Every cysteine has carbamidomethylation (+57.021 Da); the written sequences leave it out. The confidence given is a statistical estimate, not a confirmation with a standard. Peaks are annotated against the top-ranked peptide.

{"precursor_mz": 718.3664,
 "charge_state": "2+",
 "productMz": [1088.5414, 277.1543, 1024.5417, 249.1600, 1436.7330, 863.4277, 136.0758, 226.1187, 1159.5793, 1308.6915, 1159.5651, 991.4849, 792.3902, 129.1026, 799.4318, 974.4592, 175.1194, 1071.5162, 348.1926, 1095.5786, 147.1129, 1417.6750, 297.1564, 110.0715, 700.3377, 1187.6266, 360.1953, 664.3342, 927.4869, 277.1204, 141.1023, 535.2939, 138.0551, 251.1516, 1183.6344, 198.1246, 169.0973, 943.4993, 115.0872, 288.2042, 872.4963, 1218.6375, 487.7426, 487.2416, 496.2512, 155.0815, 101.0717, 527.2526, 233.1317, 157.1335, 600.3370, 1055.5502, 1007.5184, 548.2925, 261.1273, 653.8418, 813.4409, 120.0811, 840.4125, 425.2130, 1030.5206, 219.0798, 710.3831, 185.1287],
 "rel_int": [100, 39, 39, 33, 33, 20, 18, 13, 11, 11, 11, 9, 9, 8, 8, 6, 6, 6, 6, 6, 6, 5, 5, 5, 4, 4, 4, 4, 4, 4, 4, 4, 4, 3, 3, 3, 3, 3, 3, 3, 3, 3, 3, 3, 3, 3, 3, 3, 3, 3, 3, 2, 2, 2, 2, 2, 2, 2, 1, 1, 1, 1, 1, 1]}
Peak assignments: 147.11 (y1 +K), 535.29 (y5), 664.33 (y6 +E), 792.39 (y7 +Q), 863.43 (y8 +A), 991.48 (y9 +Q), 496.25 (y9++), 1088.54 (y10 +P), 1159.58 (y11 +A), 277.15 (b2 +YL), 348.19 (b3 +A), 129.10 (y1-H2O), 600.34 (y6-CH4SO), 799.43 (y8-CH4SO), 927.49 (y9-CH4SO), 974.46 (y9-NH3), 487.24 (y9-H2O++), 1024.54 (y10-CH4SO), 1071.52 (y10-NH3), 1095.58 (y11-CH4SO), 249.16 (a2), 141.10 (internal AP-CO), 157.13 (internal LA-CO), 169.10 (internal AP), 185.13 (internal LA), 198.12 (internal PQ-CO), 219.08 (internal M(ox)A), 226.12 (internal PQ), 297.16 (internal APQ), 425.21 (internal PQAQ), 101.07 (immonium Q), 136.08 (immonium Y), 487.74 (y9-H2O++ 13C)
Rank 1: YLAPQAQEM(ox)AGLK (confidence 99%)
Chemical formula: C63H102N16O20S; Precursor error: +0.4 ppm; Bonds covered: 8 of 12; Protein: Lon protease homolog, mitochondrial (PIM1, A0A8S9A5D7); Position in protein: 743-755; Precursor neutral mass: 1434.718 Da; Order not fixed by the main ion series: Y1-L2, M9-L12

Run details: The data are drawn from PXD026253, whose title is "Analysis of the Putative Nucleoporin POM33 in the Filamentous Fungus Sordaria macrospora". Source species: Sordaria macrospora. The sample: material: mycelium; medium: biomalt maize medium (BMM), liquid; time: 3 days growth; extract: anti-TagRFP-T pulldown, in-gel tryptic digest. Digestion enzyme: trypsin. The instrument was Q Exactive HF. Processing: isotope clusters collapsed and converted to charge 1; other peaks left as measured.